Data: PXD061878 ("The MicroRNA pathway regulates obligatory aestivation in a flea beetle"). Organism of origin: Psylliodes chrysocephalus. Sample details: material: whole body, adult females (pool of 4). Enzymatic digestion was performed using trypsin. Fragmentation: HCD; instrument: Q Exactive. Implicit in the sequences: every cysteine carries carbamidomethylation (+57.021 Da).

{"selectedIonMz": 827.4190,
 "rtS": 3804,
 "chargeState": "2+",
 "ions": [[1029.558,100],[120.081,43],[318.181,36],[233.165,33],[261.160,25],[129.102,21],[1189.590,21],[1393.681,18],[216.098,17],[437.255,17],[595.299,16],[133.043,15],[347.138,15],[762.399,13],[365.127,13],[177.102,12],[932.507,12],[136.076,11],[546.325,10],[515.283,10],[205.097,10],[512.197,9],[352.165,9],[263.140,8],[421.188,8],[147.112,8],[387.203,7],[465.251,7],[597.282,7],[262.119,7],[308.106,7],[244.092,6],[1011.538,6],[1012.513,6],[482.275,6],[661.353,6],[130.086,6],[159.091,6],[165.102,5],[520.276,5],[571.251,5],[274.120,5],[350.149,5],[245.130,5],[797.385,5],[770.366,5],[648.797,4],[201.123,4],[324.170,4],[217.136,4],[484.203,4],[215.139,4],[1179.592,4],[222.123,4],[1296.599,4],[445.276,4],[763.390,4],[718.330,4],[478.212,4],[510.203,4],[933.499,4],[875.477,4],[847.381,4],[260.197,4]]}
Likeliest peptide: IFGFCPGLTDTNALK (99%)
Mods: only the fixed ones | Formula: C75H116N18O22S | Explained intensity: 74% | Bond coverage: 12 of 14 | Species: Psylliodes chrysocephalus | Residues the ladder does not order: I1-F2, N12-A13
Annotation: 147.112 -> y1; 260.197 -> y2; 445.276 -> y4; 546.325 -> y5; 661.353 -> y6; 762.399 -> y7; 875.477 -> y8; 932.507 -> y9; 1029.558 -> y10; 515.283 -> y10++; 1189.590 -> y11; 595.299 -> y11++; 1393.681 -> y13; 261.160 -> b2; 318.181 -> b3; 465.251 -> b4; 129.102 -> y1-H2O; 130.086 -> y1-NH3; 1011.538 -> y10-H2O; 233.165 -> a2; 437.255 -> a4; 177.102 -> internal FG-CO; 205.097 -> internal FG; 215.139 -> internal LT; 216.098 -> internal TN; 308.106 -> internal FC; 352.165 -> internal FGF; 365.127 -> internal GFC; 512.197 -> internal FGFC; 120.081 -> immonium F; 133.043 -> immonium C(cam)